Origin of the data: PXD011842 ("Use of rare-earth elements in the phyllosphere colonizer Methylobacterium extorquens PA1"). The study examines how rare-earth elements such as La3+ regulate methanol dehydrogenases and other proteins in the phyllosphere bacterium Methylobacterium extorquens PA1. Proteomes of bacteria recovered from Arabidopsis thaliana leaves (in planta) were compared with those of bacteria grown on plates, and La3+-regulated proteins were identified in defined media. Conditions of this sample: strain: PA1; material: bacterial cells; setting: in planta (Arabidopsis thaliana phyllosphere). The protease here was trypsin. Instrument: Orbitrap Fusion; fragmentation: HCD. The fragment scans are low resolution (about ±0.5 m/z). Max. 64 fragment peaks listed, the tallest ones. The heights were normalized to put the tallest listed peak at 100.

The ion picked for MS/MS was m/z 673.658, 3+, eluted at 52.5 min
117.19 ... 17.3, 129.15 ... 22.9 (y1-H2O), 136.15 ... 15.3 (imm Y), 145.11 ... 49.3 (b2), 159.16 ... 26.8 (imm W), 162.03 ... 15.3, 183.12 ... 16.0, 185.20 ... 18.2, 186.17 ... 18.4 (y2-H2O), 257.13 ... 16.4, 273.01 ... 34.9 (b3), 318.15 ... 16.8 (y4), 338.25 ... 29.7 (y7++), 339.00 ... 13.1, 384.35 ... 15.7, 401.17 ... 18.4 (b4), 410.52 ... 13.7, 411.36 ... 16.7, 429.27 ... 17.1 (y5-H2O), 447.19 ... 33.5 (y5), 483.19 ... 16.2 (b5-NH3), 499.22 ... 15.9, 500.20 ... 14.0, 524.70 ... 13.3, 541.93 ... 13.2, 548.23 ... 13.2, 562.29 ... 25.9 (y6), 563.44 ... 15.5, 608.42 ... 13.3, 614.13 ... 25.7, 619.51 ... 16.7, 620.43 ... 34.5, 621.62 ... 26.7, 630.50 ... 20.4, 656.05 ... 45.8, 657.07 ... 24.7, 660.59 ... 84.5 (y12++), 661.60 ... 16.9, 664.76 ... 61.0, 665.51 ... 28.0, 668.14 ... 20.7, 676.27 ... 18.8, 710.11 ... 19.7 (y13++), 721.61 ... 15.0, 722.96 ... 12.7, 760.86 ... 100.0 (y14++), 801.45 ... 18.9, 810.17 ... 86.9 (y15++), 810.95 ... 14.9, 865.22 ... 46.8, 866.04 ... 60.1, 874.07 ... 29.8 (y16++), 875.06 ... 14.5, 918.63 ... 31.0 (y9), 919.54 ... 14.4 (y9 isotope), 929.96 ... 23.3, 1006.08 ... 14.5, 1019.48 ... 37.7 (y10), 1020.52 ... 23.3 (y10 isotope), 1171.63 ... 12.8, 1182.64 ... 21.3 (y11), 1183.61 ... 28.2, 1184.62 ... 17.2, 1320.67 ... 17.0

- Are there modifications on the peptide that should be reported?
  No, none.

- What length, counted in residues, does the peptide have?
  It contains 19 residues.

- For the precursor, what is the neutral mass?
  2017.952 Da, found by subtracting 1.00728 from the m/z and multiplying the difference by 3.

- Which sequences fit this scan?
  SGQQVTVHYTGWLDEGGGK
Assignment confidence: 99%

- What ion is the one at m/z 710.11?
  Ion: y13++. m/z: 710.11. Corresponds to the last 13 residues (VHYTGWLDEGGGK), charge 2+.

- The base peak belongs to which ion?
  Ion y14++ is the peak at m/z 760.86: the last 14 residues (TVHYTGWLDEGGGK), charge 2+.